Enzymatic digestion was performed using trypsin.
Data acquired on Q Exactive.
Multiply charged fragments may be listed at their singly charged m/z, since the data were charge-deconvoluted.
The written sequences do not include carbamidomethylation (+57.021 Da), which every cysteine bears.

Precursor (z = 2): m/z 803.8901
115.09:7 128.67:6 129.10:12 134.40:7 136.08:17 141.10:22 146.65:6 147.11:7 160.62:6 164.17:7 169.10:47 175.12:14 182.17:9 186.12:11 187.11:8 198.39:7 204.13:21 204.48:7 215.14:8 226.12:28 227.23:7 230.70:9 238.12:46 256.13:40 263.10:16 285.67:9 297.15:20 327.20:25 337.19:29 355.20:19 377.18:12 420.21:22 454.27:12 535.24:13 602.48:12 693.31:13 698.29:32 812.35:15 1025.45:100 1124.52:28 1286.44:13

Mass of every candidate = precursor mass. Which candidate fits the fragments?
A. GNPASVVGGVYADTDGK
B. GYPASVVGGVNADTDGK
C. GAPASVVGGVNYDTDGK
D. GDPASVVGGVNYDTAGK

Answer: C
Tally of matched b and y ions: 4 for A, 4 for B, 10 for C and 2 for D.

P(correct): 99%
Peak assignments: y_1 = 147.11 | y_2 = 204.13 | y_4 = 420.21 | y_5 = 535.24 | y_6 = 698.29 | y_7 = 812.35 | y_10 = 1025.45 | y_11 = 1124.52 | b_3 = 226.12 | b_4 = 297.15 | y_1-H2O = 129.10 | y_2-H2O = 186.12 | y_2-NH3 = 187.11 | internal-AP-CO = 141.10 | internal-AP = 169.10 | internal-PAS-H2O = 238.12 | internal-PAS = 256.13 | internal-PASV = 355.20 | internal-VNY = 377.18 | internal-PASVV = 454.27 | imm. Y = 136.08